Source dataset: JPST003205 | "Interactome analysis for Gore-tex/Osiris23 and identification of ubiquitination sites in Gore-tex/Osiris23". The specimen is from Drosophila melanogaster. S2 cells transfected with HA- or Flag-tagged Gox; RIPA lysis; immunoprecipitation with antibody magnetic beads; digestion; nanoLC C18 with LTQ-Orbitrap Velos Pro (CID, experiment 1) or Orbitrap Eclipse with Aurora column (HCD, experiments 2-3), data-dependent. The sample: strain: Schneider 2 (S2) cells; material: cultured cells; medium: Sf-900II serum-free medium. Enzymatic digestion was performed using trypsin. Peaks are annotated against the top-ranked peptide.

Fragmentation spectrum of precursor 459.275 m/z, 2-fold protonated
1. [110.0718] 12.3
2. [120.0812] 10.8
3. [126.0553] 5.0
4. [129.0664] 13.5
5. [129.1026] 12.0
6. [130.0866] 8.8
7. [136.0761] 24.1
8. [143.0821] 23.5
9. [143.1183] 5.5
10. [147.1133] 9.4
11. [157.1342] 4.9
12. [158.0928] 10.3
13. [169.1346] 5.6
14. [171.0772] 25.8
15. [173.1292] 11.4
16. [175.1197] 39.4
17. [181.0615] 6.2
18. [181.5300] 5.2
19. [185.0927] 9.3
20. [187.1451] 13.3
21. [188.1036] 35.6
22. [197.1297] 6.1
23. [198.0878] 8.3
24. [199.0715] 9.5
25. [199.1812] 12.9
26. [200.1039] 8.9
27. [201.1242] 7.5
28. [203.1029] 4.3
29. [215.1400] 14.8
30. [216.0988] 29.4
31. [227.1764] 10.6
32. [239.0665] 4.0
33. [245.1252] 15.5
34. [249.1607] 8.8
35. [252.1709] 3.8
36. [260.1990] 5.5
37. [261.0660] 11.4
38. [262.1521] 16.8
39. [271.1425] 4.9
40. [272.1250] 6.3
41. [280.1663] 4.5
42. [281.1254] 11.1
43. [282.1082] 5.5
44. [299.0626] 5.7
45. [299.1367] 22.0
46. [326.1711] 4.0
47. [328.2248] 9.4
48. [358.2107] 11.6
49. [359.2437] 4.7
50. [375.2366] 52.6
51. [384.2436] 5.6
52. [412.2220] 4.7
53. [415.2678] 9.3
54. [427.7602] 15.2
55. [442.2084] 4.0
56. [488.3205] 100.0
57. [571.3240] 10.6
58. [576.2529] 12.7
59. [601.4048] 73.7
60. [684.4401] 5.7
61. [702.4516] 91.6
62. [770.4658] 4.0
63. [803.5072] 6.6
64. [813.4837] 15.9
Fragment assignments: 488.3205 (y4), 702.4516 (y6), 601.4048 (y5), 375.2366 (y3), 175.1197 (y1), 188.1036 (a2), 216.0988 (b2), 299.1367 (b3-H2O), 262.1521 (y2), 245.1252 (y2-NH3), 215.1400 (internal TL), 187.1451 (internal TL-CO), 199.1812 (internal LI-CO), 358.2107 (y3-NH3), 173.1292 (internal IS-CO), 227.1764 (internal LI), 158.0928 (y1-NH3), 199.0715 (b2-NH3), 328.2248 (internal TLI), 185.0927 (internal TT-H2O), 198.0878 (b2-H2O), 201.1242 (internal IS), 803.5072 (y7), 197.1297 (internal TL-H2O), 684.4401 (y6-H2O), 412.2220 (b4-H2O), 203.1029 (internal TT)
Sequence: NTTLIISR (very high, 99%)
Theoretical neutral mass: 916.5342 Da
Protein match: Something that sticks like glue, isoform A (snama, Q9XZ21)
Location: 67-74
Species: Drosophila melanogaster
Measured neutral mass: 916.535 Da
Order not fixed by the main ion series: none